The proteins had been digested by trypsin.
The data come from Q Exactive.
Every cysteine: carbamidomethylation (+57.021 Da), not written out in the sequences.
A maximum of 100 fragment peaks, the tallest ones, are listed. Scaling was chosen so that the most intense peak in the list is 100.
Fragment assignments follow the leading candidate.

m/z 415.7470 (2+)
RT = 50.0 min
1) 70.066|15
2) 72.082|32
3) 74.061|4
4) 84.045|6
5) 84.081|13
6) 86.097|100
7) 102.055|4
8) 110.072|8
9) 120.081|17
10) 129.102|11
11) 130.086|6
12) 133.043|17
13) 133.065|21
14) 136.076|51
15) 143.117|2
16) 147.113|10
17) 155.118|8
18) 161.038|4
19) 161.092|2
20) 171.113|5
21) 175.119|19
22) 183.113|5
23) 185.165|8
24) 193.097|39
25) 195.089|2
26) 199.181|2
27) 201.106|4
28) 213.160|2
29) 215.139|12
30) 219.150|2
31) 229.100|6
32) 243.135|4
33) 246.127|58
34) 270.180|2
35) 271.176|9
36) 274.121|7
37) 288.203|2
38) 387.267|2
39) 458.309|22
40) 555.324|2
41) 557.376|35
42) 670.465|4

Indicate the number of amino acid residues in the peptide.
A total of 7 residues.

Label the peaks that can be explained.
y1 +R at 175.12, y2 +L at 288.20, y3 +V at 387.27, y4 +A at 458.31, y5 +V at 557.38, y6 +L at 670.47, b2 +CL at 274.12, y2-NH3 at 271.18, a1 at 133.04, a2 at 246.13, internal VA-CO at 143.12, internal VA at 171.11, internal LV-CO at 185.17, internal LV at 213.16, internal VAV at 270.18, imm V at 72.08, imm L/I at 86.10

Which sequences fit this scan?
CLVAVLR
Match probability: 90%